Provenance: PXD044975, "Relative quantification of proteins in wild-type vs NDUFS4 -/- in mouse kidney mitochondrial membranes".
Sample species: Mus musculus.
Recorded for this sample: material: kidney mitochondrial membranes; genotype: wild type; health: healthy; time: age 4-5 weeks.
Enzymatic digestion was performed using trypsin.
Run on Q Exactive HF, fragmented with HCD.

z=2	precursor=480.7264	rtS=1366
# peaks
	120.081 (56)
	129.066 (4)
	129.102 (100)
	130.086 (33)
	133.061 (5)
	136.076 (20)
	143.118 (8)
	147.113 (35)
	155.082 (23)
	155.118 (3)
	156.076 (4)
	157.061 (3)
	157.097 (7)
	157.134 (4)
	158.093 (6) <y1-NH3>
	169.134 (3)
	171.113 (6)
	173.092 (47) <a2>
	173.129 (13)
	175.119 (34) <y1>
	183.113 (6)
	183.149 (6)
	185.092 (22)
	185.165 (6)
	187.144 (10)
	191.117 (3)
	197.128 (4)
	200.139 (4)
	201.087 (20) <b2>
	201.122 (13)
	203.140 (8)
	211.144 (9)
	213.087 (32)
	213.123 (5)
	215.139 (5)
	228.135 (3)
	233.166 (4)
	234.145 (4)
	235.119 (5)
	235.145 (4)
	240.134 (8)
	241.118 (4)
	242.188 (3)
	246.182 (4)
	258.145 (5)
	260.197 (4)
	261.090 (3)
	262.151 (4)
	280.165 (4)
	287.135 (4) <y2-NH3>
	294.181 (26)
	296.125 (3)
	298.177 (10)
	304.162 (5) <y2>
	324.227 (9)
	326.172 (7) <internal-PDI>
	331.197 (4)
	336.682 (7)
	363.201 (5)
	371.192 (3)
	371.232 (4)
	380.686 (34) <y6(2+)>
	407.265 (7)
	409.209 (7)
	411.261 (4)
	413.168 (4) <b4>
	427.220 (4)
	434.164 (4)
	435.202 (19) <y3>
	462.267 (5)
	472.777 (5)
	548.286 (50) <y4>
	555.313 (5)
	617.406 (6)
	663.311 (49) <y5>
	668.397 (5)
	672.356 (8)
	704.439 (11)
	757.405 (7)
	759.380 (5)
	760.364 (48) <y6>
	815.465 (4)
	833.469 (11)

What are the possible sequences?
AEPDIMER
Assignment confidence: almost certain
Other contenders: nothing close
Apparently also in the isolation window: KESPLLFK/2 at m/z 481.29, with 147.113 is y1, 258.145 is b2, 294.181 is y2, 407.265 is y3, 555.313 is b5, 617.406 is y5, 668.397 is b6, 704.439 is y6, 815.465 is b7